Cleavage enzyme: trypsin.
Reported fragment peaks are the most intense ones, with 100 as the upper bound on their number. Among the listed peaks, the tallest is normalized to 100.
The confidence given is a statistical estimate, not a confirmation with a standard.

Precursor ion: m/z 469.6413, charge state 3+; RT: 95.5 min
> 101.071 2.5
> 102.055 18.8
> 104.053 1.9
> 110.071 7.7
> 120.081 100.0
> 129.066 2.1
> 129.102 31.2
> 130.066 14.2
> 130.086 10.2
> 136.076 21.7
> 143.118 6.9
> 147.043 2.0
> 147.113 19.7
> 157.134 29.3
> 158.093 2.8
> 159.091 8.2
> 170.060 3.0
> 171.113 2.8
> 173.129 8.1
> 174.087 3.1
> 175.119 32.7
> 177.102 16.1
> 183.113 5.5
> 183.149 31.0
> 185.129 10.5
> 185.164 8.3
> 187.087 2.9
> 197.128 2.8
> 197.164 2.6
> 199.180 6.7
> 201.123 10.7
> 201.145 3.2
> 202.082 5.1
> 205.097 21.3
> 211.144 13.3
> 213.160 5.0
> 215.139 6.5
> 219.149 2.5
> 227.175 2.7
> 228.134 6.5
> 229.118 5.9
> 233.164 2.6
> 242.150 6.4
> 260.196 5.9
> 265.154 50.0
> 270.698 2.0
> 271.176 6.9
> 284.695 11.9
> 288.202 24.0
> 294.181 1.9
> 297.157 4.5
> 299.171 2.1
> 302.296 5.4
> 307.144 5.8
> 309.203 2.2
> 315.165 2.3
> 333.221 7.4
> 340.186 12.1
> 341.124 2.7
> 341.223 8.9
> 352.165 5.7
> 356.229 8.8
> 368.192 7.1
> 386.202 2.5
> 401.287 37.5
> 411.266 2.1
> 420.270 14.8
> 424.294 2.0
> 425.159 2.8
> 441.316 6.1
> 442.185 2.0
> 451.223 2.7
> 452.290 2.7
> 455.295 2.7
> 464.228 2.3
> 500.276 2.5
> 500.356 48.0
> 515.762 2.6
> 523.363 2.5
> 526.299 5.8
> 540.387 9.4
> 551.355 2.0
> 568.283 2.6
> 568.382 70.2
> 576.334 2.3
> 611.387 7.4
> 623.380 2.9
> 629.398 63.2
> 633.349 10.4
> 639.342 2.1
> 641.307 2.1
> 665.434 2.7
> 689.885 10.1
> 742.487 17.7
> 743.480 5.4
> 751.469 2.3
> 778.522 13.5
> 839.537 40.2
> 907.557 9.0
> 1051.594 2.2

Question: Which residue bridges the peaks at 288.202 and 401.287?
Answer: With a residue mass of 113.084, leucine or isoleucine (L/I) matches the gap of 113.085.

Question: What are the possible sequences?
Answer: KVQIVPLEVIIR
Certainty: 99%

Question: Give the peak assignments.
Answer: 568.382: b5, 629.398: y5, 500.356: y4, 839.537: y7, 401.287: y3, 175.119: y1, 288.202: y2, 102.055: imm E, 742.487: y6, 420.270: y7++, 778.522: b7, 211.144: b2-NH3, 340.186: internal PLE, 284.695: b5++, 201.123: internal EV-CO, 540.387: a5, 907.557: b8, 356.229: b3, 185.164: internal IV-CO, 611.387: y5-H2O, 333.221: b6++, 271.176: y2-NH3, 199.180: internal II-CO, 228.134: internal VQ, 242.150: internal QI, 229.118: internal EV, 213.160: internal IV, 201.145: y3++, 158.093: y1-NH3, 197.128: internal VP, 227.175: internal II, 452.290: b4-NH3, 665.434: b6, 101.071: imm Q, 411.266: y7-H2O++, 551.355: b5-NH3

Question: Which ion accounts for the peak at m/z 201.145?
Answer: For m/z 201.145, the assignment is y3++: the last 3 residues (IIR), charge 2+.